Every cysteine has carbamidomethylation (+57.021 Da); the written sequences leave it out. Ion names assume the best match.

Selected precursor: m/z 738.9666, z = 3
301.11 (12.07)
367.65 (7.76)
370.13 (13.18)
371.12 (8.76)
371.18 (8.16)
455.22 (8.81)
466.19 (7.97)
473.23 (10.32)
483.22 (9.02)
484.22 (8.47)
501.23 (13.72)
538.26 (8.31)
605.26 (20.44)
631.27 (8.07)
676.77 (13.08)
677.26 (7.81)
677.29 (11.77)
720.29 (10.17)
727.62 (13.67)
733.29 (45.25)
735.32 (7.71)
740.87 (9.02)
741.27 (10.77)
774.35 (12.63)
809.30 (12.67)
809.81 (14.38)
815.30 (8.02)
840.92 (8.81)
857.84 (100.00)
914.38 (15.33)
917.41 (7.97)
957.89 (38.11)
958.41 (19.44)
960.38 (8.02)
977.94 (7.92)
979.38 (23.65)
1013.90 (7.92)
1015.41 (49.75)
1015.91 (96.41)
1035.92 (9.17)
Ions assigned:
y4: 605.26
y5 2+ +E: 367.65
y12 2+: 809.30
y13 2+ +P: 857.84
y14 2+ +I: 914.38
y15 2+ +S: 957.89
y16 2+ +D: 1015.41
b3 +GQD: 301.11
b5 +SI: 501.23
b12 2+: 676.77
y7-H2O: 960.38
b4-H2O: 370.13
b4-NH3: 371.12
b5-H2O: 483.22
a5: 473.23
precursor-NH3 3+: 733.29
y12 2+ isotope: 809.81
y16 2+ isotope: 1015.91
Likeliest peptide: GQDSIPHHSDYDEEEWDR
Chance of being right: 0.90
Modifications: none
Chemical formula: C93H127N27O37
Monoisotopic mass: 2213.8886 Da
Matched intensity: 68%
Bonds covered: 8 of 17
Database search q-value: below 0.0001
Source protein: Inositol polyphosphate 4-phosphatase type II (INPP4B, O15327)
Location: 506-523
Taxon: Homo sapiens

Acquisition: Taxonomy: Homo sapiens. Tissue ground under liquid nitrogen, lysed, TCA precipitated, trypsin digested; phosphopeptides enriched by IMAC; nanoElute reversed-phase gradient, timsTOF Pro in PASEF mode. Experimental condition: material: esophagogastric junction tissue. Digestion was done with trypsin.